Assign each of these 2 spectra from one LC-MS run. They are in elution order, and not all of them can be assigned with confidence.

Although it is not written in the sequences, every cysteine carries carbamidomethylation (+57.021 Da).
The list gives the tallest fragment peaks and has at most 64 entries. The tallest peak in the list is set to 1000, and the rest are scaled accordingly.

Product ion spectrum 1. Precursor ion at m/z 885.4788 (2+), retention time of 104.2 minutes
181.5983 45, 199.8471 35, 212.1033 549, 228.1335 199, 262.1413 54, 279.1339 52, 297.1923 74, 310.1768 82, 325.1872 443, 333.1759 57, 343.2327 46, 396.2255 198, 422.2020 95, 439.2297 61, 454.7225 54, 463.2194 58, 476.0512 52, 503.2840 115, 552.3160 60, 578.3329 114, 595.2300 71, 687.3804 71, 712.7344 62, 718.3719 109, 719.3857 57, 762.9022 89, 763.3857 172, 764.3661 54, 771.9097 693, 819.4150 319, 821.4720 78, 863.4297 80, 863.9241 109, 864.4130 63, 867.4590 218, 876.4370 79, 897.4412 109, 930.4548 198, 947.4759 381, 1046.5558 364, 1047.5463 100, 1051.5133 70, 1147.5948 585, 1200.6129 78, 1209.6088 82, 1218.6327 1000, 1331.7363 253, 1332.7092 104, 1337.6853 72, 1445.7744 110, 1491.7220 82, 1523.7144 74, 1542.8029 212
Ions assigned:
ion	m/z
y2	262.14
y3	333.18
y5	503.28
y7	718.37
y8	819.42
y9	947.48
y10	1046.56
y11	1147.59
y12	1218.63
y13	1331.74
y14	1445.77
y15	1542.80
y15²⁺	771.91
b2	228.13
b3	325.19
b4	439.23
b5	552.32
y9-NH3	930.45
y12-H2O	1200.61
y15-H2O²⁺	762.90
y15-NH3²⁺	763.39
b4-NH3	422.20
a3	297.19
int NP	212.10
int PNIA	396.23
Shortlist:
1. INPNIATVQTSQGLADK [near certain, 99%]

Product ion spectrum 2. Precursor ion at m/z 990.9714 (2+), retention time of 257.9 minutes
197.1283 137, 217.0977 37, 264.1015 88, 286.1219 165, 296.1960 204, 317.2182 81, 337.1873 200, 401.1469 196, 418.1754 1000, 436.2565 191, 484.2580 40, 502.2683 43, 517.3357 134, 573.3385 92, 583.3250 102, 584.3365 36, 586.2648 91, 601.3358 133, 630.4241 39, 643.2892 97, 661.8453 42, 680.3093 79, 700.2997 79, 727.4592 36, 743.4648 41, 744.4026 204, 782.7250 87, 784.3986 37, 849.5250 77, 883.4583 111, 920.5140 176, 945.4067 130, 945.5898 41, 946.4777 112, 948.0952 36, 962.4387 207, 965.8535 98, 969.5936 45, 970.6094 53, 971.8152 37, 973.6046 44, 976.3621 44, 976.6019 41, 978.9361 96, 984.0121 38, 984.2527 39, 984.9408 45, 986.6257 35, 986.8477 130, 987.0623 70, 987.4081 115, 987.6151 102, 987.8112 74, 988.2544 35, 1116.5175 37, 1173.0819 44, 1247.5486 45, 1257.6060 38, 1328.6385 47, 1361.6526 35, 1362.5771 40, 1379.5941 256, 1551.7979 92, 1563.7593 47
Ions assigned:
ion	m/z
y2	264.10
y4	418.18
y6	586.26
y7	643.29
y8	700.30
y14	1379.59
b5	502.27
b6	601.34
y4-NH3	401.15
y14-NH3	1362.58
b2-H2O	217.10
b5-H2O	484.26
b6-H2O	583.33
b11-NH3	1116.52
a6	573.34
int PGM	286.12
int PVV	296.20
Shortlist:
1. FSAPVVPSSFNFGGPAPGMN at M+1 [likely, 80%]
2. FSAPVVPSSFN[Deamidated]FGGPAPGMN [long shot, 10%]
The 1 Da shift has two readings: isotope or deamidation.

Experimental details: Derived from Homo sapiens. Fragmentation mode: HCD.